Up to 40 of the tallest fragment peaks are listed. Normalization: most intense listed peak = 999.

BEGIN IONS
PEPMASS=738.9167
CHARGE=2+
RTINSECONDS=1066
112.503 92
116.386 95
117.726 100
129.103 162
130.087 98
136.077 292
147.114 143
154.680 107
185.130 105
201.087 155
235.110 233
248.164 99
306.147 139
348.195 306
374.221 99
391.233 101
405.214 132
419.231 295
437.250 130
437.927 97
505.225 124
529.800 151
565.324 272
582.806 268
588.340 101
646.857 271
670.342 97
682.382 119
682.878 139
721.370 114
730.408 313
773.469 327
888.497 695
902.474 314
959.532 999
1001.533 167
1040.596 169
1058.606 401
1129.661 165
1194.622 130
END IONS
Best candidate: IAYAVADGKVQVSR (99%)
Modified residues: none | Molecular formula: C65H109N19O20 | Calculated mass: 1475.8096 Da | Precursor mass error: +6.2 ppm | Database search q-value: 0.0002 | Source protein: Large ribosomal subunit protein uL6 (rplF, A0A4P6HSQ8) | Residues the ladder does not order: G8-R14
Peak annotations: y9 at 959.532, y8 at 888.497, y10 at 1058.606, y7 at 773.469, parent-NH3^2 at 730.408, b3 at 348.195, b4 at 419.231, imm Y at 136.077, y11^2 at 565.324, y12^2 at 646.857, int. AY at 235.110, y10-H2O at 1040.596, y10^2 at 529.800, int. AYA at 306.147, y13^2 isotope at 682.878, int. AYAV at 405.214, y13^2 at 682.382, b2 at 185.130

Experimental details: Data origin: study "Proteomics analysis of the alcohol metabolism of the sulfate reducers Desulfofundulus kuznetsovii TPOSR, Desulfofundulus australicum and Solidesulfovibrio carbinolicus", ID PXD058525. Experimental condition: material: cells; genotype: wild type; treatment: electron donor: ethanol; dose: 20 mM; medium: sulfate basal medium with cobalt and vitamin B12; time: mid-exponential phase. Proteolysis: trypsin. Instrument: Orbitrap Exploris 480 (fragmentation by HCD).